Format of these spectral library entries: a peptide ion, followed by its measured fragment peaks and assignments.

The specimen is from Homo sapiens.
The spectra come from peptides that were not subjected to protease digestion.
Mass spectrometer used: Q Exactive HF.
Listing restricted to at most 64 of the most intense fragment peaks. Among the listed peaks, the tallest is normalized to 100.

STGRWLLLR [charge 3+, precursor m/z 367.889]
1) 81.070(26)
2) 83.086(9)
3) 84.081(20)
4) 85.076(17)
5) 86.097(41) <Imm-L/I>
6) 88.022(38)
7) 95.086(6)
8) 98.061(8)
9) 99.092(11)
10) 100.100(6)
11) 101.108(6)
12) 102.092(49)
13) 116.071(31)
14) 120.081(6)
15) 123.117(100)
16) 133.079(16)
17) 136.076(8)
18) 143.082(12)
19) 143.094(55)
20) 145.050(16)
21) 149.045(13)
22) 153.139(14)
23) 161.092(12) <a2>
24) 162.076(6)
25) 167.055(50)
26) 175.119(28) <y1>
27) 179.082(9)
28) 184.133(23)
29) 187.126(12)
30) 189.061(20)
31) 189.087(6) <b2>
32) 190.069(24)
33) 190.124(11)
34) 193.139(26)
35) 202.107(83)
36) 216.122(11)
37) 228.122(6)
38) 243.147(12)
39) 243.174(7)
40) 245.150(11)
41) 250.153(6)
42) 250.847(7)
43) 271.177(6) <y2-NH3>
44) 284.185(17)
45) 287.144(8)
46) 288.203(10) <y2>
47) 299.061(37)
48) 302.196(20)
49) 308.110(9)
50) 324.217(9)
51) 341.179(12)
52) 349.121(48)
53) 358.126(6)
54) 358.626(6)
55) 401.286(16) <y3>
56) 402.211(11) <b4>
57) 416.228(6)
58) 435.197(8)
59) 457.290(45) <y7++>
60) 485.289(9)
61) 507.815(22) <y8++>
62) 513.303(5)
63) 514.370(8) <y4>
64) 700.447(9) <y5>
Assignment confidence: almost certain, 99%

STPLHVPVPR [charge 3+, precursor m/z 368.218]
1) 81.070(2)
2) 84.045(7)
3) 84.081(24)
4) 85.077(3)
5) 86.097(32) <Imm-L/I>
6) 88.022(6)
7) 91.058(5)
8) 98.060(11)
9) 101.108(3)
10) 102.055(3)
11) 104.053(4)
12) 110.072(32) <Imm-H>
13) 116.071(36)
14) 120.081(24)
15) 123.117(6)
16) 129.102(22)
17) 130.086(6)
18) 136.076(5)
19) 138.066(3)
20) 143.082(21)
21) 143.094(3)
22) 147.113(9)
23) 149.045(26)
24) 159.112(3)
25) 161.092(18) <a2>
26) 166.159(3)
27) 167.055(100)
28) 168.138(4)
29) 169.134(3)
30) 173.128(6)
31) 175.119(6) <y1>
32) 183.149(6)
33) 189.087(9) <b2>
34) 197.128(3)
35) 202.108(5)
36) 209.140(11)
37) 225.043(6)
38) 234.650(3) <y4++>
39) 237.134(8)
40) 243.174(3)
41) 251.151(5)
42) 255.145(8) <y2-NH3>
43) 272.172(8) <y2>
44) 281.050(5)
45) 285.182(4)
46) 299.061(63)
47) 305.182(3)
48) 340.132(4)
49) 348.203(9) <internal PLH>
50) 349.120(6)
51) 349.622(32)
52) 352.714(4) <y6++>
53) 358.630(4)
54) 365.618(3)
55) 378.215(4)
56) 418.266(3)
57) 459.244(3)
58) 468.293(41) <y4>
59) 515.317(2)
60) 558.315(3)
61) 567.361(10) <y5>
62) 687.360(4)
63) 704.422(6) <y6>
64) 816.400(3)
Assignment confidence: almost certain, 99%

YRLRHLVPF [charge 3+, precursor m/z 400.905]
1) 83.086(8)
2) 84.081(34)
3) 85.076(13)
4) 86.097(43) <Imm-L/I>
5) 88.022(41)
6) 102.092(68)
7) 110.071(19) <Imm-H>
8) 114.565(6)
9) 120.081(26) <Imm-F>
10) 123.117(89)
11) 129.102(18)
12) 133.079(20)
13) 136.076(6) <Imm-Y>
14) 143.094(47)
15) 145.049(15)
16) 153.138(8)
17) 162.076(9)
18) 184.133(22)
19) 184.169(13)
20) 187.126(7)
21) 193.138(37)
22) 195.099(5)
23) 202.107(100)
24) 206.145(5)
25) 228.123(5)
26) 234.177(11)
27) 243.146(14)
28) 245.148(10)
29) 246.133(7)
30) 260.112(11)
31) 263.138(63) <y2>
32) 284.185(27)
33) 284.683(17)
34) 295.182(5) <b4++>
35) 301.151(15)
36) 302.197(21)
37) 304.195(6)
38) 324.216(9)
39) 334.727(7)
40) 341.199(6)
41) 342.677(8)
42) 345.237(6)
43) 347.199(7)
44) 349.713(7)
45) 350.721(5)
46) 355.198(7) <b5-NH3++>
47) 363.710(27) <b5++>
48) 367.902(5)
49) 368.127(6)
50) 384.736(10)
51) 398.256(8)
52) 406.255(43)
53) 418.994(66)
54) 419.760(8)
55) 420.253(47) <b6++>
56) 455.790(78)
57) 469.787(32) <b7++>
58) 485.288(10)
59) 547.333(6)
60) 585.370(6)
61) 589.355(6) <b4>
62) 617.358(9)
63) 685.383(8)
64) 709.383(7) <b5-NH3>
Assignment confidence: almost certain, 98%